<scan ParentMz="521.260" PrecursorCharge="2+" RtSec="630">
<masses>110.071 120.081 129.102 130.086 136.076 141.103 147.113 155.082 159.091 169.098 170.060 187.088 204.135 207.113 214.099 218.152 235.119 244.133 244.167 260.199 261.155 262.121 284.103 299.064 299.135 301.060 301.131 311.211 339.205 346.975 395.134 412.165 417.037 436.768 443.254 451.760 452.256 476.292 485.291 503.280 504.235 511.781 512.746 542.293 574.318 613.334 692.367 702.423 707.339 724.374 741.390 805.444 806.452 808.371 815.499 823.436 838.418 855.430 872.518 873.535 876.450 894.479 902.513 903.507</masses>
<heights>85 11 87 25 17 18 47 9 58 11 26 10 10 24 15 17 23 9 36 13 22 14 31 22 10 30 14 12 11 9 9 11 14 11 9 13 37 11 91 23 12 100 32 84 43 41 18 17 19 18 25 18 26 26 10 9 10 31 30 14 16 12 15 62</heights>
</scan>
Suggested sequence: WNQAPSNPK
Assignment confidence: secure, 99%
PTMs: none
Monoisotopic mass: 1040.5039 Da
Intensity explained: 34%
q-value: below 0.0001
Species: Cellulophaga lytica
Stretches of unproven order: P5-N7
Marked peaks:
147.113	y1
244.167	y2
542.293	y5
613.334	y6
741.390	y7
855.430	y8
301.131	b2
129.102	y1-H2O
130.086	y1-NH3
724.374	y7-NH3
838.418	y8-NH3
284.103	b2-NH3
412.165	b3-NH3
512.746	p-NH3 2+
299.135	int. PSN
159.091	Imm-W

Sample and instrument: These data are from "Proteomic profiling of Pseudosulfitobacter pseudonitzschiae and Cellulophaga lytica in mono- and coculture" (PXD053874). Organisms in this study: Cellulophaga lytica and Pseudosulfitobacter pseudonitzschiae. Recorded for this sample: material: cells from agar colonies; medium: RMAR agar (1.2% agar). Digestion was done with trypsin. Instrument: Orbitrap Exploris 480, HCD.